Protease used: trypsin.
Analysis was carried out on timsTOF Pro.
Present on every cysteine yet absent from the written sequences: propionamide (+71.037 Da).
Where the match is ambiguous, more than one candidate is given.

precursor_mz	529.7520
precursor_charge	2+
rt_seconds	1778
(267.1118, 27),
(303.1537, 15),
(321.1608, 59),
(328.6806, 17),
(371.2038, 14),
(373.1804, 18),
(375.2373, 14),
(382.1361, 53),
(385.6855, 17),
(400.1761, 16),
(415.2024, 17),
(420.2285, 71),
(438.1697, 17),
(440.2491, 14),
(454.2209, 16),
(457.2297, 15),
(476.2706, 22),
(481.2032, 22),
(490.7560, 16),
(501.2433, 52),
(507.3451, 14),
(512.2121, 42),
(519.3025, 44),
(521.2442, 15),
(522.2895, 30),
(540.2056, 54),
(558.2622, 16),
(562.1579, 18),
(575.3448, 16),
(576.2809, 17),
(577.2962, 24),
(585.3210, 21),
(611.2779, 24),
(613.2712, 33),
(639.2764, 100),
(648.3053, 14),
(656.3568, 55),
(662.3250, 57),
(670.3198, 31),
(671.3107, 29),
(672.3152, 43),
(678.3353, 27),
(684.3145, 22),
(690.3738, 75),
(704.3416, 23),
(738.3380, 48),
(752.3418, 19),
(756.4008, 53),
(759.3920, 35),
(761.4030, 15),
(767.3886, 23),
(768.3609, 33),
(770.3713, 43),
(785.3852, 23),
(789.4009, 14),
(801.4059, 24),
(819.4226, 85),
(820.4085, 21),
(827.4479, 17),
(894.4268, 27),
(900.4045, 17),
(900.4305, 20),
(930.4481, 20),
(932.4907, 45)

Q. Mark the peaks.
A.
y2 +CK	321.1608
y3 +V	420.2285
y4 +V	519.3025
y5 +H	656.3568
y5++	328.6806
y6 +E	785.3852
y7 +D	900.4305
y8++ +T	501.2433
b5	540.2056
b6 +V	639.2764
b7 +V	738.3380
y6-H2O	767.3886
y6-NH3	768.3609
a5	512.2121
a6	611.2779
precursor-NH3++	521.2442
int. DEH	382.1361
int. DEHV	481.2032

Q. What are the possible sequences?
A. GTDEHVVCK
Probability correct: 0.99
Close rivals: none found

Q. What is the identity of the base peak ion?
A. The peak at m/z 639.2764 is b6: the first 6 residues (GTDEHV), charge 1+.

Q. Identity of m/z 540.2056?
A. m/z 540.2056, ion b5, the first 5 residues (GTDEH), charge 1+.

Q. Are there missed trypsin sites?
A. No, none.

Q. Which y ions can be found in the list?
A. y2, y3, y4, y5, y6, y7 and y8.